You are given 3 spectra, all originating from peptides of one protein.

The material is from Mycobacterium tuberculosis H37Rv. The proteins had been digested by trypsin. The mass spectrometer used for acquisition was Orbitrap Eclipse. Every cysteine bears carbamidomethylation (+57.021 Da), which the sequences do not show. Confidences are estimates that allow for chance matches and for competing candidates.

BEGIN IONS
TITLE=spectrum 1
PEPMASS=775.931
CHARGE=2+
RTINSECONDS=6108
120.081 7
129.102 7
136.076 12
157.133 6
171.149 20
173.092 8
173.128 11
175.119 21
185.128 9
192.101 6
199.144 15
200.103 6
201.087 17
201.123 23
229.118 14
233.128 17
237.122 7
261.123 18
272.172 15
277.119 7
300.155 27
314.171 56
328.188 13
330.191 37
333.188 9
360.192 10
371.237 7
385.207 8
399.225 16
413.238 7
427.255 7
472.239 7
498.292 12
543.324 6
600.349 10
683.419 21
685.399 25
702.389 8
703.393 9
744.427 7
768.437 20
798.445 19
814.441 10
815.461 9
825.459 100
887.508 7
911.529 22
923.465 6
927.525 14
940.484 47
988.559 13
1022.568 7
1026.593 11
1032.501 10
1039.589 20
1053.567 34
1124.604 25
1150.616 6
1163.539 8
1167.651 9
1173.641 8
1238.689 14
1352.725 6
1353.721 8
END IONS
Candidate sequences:
- VVDLAIDGPAGPIGTR, secure, 99%
Fragment ions:
int(LA-CO): 157.133
a2: 171.149
y1: 175.119
int(LA): 185.128
b2: 199.144
int(DL-CO): 201.123
int(DL): 229.118
int(DLA): 300.155
b3: 314.171
int(VDL): 328.188
y3: 333.188
int(VDLA): 399.225
y9++: 413.238
b4: 427.255
b5: 498.292
y5: 543.324
y6: 600.349
y8: 768.437
y9: 825.459
y10-NH3: 923.465
y10: 940.484
y11: 1053.567
y12: 1124.604
y14: 1352.725
y14 isotope: 1353.721
Likely also present: AEIAQQLDALQVPR/2 at m/z 776.43, with b2 201.087, y2 272.172, y3 371.237, b4 385.207, y6 683.419, y7 798.445, y8 911.529, y9 1039.589, y10 1167.651, y11 1238.689

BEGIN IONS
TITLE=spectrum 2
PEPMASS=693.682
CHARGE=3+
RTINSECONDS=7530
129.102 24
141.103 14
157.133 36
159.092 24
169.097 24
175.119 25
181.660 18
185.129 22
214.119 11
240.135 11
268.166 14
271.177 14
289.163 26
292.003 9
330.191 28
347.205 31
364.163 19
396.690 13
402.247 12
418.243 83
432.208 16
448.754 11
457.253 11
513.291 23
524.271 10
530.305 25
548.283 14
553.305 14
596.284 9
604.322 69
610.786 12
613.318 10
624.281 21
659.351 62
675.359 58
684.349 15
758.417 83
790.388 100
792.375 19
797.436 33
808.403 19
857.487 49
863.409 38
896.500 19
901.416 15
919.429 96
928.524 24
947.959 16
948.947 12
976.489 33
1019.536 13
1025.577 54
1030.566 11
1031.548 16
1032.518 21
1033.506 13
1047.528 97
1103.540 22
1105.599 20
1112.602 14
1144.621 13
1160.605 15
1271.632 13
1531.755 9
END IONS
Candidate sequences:
- LAPEHPYPAAIEDAWAATR, secure, 99%
Fragment ions:
int(AP-CO): 141.103
a2: 157.133
Imm-W: 159.092
int(AP): 169.097
y1: 175.119
b2: 185.129
int(PAA): 240.135
y3: 347.205
int(PEH): 364.163
y4: 418.243
b10++: 524.271
b5: 548.283
y5: 604.322
int(PEHPY): 624.281
y6: 675.359
y7: 790.388
b7: 808.403
y8-H2O: 901.416
y8: 919.429
y17++: 947.959
b9: 976.489
a10: 1019.536
y9: 1032.518
b10: 1047.528
y10: 1103.540
b11: 1160.605
y12: 1271.632
y14: 1531.755
Likely also present: AAGVQWALVASPAVVEQLGGR/3 at m/z 693.72, with y3 289.163, y4 402.247, y5 530.305, y6 659.351, b7 684.349, y7 758.417, b8 797.436, y8 857.487, b9 896.500, y9 928.524, y10 1025.577, y11 1112.602

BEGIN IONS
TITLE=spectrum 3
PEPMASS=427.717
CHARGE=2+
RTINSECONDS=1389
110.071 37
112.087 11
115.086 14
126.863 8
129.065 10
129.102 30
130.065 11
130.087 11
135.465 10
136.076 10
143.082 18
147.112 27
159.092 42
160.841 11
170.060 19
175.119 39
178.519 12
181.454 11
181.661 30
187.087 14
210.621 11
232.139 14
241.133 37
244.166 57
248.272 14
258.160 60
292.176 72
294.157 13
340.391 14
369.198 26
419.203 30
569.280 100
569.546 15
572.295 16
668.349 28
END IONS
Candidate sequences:
- WVAEHGR, secure, 99%
Fragment ions:
Imm-H: 110.071
Imm-R-NH3: 112.087
Imm-W: 159.092
y1: 175.119
y2: 232.139
a2: 258.160
y3: 369.198
precursor-NH3++: 419.203
y5: 569.280
y6: 668.349

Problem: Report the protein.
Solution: Esterase LipI (lipI, P71668).

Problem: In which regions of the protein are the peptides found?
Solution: VVDLAIDGPAGPIGTR (56-71), LAPEHPYPAAIEDAWAATR (125-143), WVAEHGR (144-150).

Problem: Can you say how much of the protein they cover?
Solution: 42 of 320 residues, which is 13%.